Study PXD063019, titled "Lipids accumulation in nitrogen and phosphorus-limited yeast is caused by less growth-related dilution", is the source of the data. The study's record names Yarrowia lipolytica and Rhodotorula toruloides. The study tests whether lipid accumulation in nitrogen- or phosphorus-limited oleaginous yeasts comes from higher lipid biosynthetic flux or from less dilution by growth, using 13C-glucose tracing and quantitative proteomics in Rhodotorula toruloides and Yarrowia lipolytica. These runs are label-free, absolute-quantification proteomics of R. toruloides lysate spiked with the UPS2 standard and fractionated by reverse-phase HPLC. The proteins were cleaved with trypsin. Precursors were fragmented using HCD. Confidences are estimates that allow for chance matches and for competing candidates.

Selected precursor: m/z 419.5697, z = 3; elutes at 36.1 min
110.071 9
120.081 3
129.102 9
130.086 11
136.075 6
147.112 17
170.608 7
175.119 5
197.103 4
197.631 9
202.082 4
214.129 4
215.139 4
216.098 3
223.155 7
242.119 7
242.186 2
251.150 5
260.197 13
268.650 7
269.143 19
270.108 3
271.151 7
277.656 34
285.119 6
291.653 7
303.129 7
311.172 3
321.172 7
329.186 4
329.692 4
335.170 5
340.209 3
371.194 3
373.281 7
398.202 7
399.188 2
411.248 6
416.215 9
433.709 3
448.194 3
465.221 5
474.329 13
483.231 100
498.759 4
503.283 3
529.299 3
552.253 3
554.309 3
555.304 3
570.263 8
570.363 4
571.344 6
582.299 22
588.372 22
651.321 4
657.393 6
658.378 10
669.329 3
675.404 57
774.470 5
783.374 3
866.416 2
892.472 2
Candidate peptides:
- GRGPDVSNTLIK 0.99
Modifications: none
Precursor error: -0.9 ppm
Explained intensity: 70%
Bond coverage: 9 of 11
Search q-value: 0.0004
Precursor neutral mass: 1255.687 Da
Residues whose order the peaks leave open: G1-R2, P4-D5
Ion assignments: 147.112 -> y1, 260.197 -> y2, 373.281 -> y3, 474.329 -> y4, 588.372 -> y5, 675.404 -> y6, 774.470 -> y7, 214.129 -> b2, 271.151 -> b3, 483.231 -> b5, 242.119 -> b5++, 582.299 -> b6, 291.653 -> b6++, 669.329 -> b7, 335.170 -> b7++, 783.374 -> b8, 129.102 -> y1-H2O, 130.086 -> y1-NH3, 242.186 -> y2-H2O, 570.363 -> y5-H2O, 571.344 -> y5-NH3, 657.393 -> y6-H2O, 658.378 -> y6-NH3, 329.692 -> y6-NH3++, 197.103 -> b2-NH3, 465.221 -> b5-H2O, 651.321 -> b7-H2O, 866.416 -> b9-H2O, 433.709 -> b9-H2O++, 202.082 -> int SN, 215.139 -> int TL, 216.098 -> int NT, 270.108 -> int GPD, 285.119 -> int SNT-H2O, 303.129 -> int SNT, 399.188 -> int PDVS, 416.215 -> int SNTL